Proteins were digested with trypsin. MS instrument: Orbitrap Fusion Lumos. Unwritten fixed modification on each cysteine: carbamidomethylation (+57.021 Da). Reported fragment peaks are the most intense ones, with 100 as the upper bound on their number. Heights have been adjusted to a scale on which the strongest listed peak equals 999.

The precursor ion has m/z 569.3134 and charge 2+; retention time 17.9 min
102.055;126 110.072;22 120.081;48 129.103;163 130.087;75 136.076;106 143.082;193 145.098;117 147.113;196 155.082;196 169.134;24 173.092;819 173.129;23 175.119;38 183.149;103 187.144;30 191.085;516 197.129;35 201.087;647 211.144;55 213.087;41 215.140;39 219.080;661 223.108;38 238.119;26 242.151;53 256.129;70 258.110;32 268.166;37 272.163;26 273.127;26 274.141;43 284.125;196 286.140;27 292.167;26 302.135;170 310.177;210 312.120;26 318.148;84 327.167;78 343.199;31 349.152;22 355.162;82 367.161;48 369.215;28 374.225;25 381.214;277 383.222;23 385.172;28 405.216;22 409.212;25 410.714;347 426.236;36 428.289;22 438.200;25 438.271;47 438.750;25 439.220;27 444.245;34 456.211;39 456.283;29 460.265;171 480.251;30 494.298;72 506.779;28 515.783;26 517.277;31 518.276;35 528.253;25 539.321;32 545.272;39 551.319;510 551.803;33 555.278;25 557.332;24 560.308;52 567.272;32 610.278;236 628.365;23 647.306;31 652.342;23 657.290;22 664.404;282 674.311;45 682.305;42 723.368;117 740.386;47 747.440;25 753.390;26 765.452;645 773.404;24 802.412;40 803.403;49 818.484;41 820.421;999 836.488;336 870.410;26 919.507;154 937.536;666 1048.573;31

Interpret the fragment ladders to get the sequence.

For precursor m/z 569.3134 and charge 2+: neutral mass 1136.612 Da.

Beginning at water plus a proton (19.018), read the y ions from the C-terminus:
y1 147.113: +128.095 = K
y2 310.177: +163.064 = Y
y3 381.214: +71.037 = A
y4 494.298: +113.084 = L/I
y5 551.319: +57.021 = G
y6 664.404: +113.085 = L/I
y7 765.452: +101.048 = T
y8 836.488: +71.036 = A
y9 937.536: +101.048 = T
From the last y ion up to MH+: 200.08 = tentatively A + E, order unknown

The b ladder begins at 1.007 (a proton) and is read from the N-terminus:
b2 201.087: +200.080 = tentatively A + E, order unknown
b3 302.135: +101.048 = T

Reading, N- to C-terminus: (200.080 Da)TATLGLAYK (unresolved stretches are given as masses). Any L could be I.

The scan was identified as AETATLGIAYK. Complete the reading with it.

200.080 = AE (calculated 200.080)
Its calculated mass is 1136.608 Da, and the precursor gives 1136.612.

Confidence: 99%
Fragment annotation: {"102.055": "imm. E", "129.103": "y1-H2O", "130.087": "y1-NH3", "136.076": "imm. Y", "147.113": "y1", "173.092": "a2", "187.144": "int. TL-CO", "197.129": "int. TL-H2O", "201.087": "b2", "215.140": "int. TL", "242.151": "int. GIA", "272.163": "int. TLG", "274.141": "a3", "284.125": "b3-H2O", "292.167": "y2-H2O", "302.135": "b3", "310.177": "y2", "343.199": "int. ATLG", "355.162": "b4-H2O", "374.225": "y7-H2O^2", "381.214": "y3", "405.216": "int. GIAY", "456.211": "b5-H2O", "460.265": "y9-H2O^2", "494.298": "y4", "551.319": "y5", "560.308": "precursor-H2O^2", "664.404": "y6", "747.440": "y7-H2O", "765.452": "y7", "818.484": "y8-H2O", "836.488": "y8", "937.536": "y9", "1048.573": "y10-H2O"}
Apparently also in the isolation window: SMVPIGNYEK, 2+, precursor 569.28. Ions: b2 219.080, b3 318.148, y3 439.220, y6 723.368, y7 820.421